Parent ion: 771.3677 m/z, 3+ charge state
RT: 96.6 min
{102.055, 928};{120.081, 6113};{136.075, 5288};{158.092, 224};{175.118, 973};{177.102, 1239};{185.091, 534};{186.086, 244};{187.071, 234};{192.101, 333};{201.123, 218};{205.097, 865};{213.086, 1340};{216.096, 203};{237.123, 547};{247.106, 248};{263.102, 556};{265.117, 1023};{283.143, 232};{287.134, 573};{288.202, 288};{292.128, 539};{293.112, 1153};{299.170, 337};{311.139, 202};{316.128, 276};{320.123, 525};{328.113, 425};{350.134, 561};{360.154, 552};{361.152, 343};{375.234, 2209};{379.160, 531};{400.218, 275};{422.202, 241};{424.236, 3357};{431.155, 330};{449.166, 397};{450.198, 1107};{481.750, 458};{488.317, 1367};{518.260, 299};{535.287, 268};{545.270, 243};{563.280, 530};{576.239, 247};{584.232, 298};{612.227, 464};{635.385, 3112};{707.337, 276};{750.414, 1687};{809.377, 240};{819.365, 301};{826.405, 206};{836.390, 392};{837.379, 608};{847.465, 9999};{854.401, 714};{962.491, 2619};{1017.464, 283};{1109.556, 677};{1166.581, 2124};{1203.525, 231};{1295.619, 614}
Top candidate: YTNALSGFYEGFDPDFISIR (firm, 99%)
Modifications: none | Elemental formula: C108H150N24O33 | Monoisotopic mass: 2311.0797 Da | Intensity explained: 96% | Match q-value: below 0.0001 | Neutral mass: 2311.081 Da | Order not fixed by the main ion series: Y1-T2, S6-G7
Annotated peaks:
{102.055, 928} "imm(E)";{120.081, 6113} "imm(F)";{136.075, 5288} "imm(Y)";{158.092, 224} "y1-NH3";{175.118, 973} "y1";{177.102, 1239} "internal GF-CO";{185.091, 534} "internal DP-CO";{186.086, 244} "internal NA";{187.071, 234} "internal EG";{192.101, 333} "unassigned";{201.123, 218} "internal LS";{205.097, 865} "internal GF";{213.086, 1340} "internal DP";{216.096, 203} "internal TN";{237.123, 547} "a2";{247.106, 248} "b2-H2O";{263.102, 556} "internal FD";{265.117, 1023} "b2";{283.143, 232} "internal FY-CO";{287.134, 573} "internal TNA";{288.202, 288} "y2";{292.128, 539} "internal SGF";{293.112, 1153} "internal YE";{299.170, 337} "internal NAL";{311.139, 202} "internal FY";{316.128, 276} "unassigned";{320.123, 525} "internal GFD";{328.113, 425} "internal DPD";{350.134, 561} "internal YEG";{360.154, 552} "internal FDP";{361.152, 343} "b3-H2O";{375.234, 2209} "y3";{379.160, 531} "b3";{400.218, 275} "internal TNAL";{422.202, 241} "a4";{424.236, 3357} "y7^2";{431.155, 330} "unassigned";{449.166, 397} "internal EGFD";{450.198, 1107} "b4";{481.750, 458} "y8^2";{488.317, 1367} "y4";{518.260, 299} "unassigned";{535.287, 268} "a5";{545.270, 243} "b5-H2O";{563.280, 530} "b5";{576.239, 247} "unassigned";{584.232, 298} "unassigned";{612.227, 464} "unassigned";{635.385, 3112} "y5";{707.337, 276} "b7";{750.414, 1687} "y6";{809.377, 240} "unassigned";{819.365, 301} "unassigned";{826.405, 206} "a8";{836.390, 392} "b8-H2O";{837.379, 608} "b8-NH3";{847.465, 9999} "y7";{854.401, 714} "b8";{962.491, 2619} "y8";{1017.464, 283} "b9";{1109.556, 677} "y9";{1166.581, 2124} "y10";{1203.525, 231} "b11";{1295.619, 614} "y11"

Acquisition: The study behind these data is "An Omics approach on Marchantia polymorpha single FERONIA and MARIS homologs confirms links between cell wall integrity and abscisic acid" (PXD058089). Sampled organism(s): Marchantia polymorpha. The protein sample was treated with trypsin for digestion. These are HCD spectra acquired on Q Exactive Plus.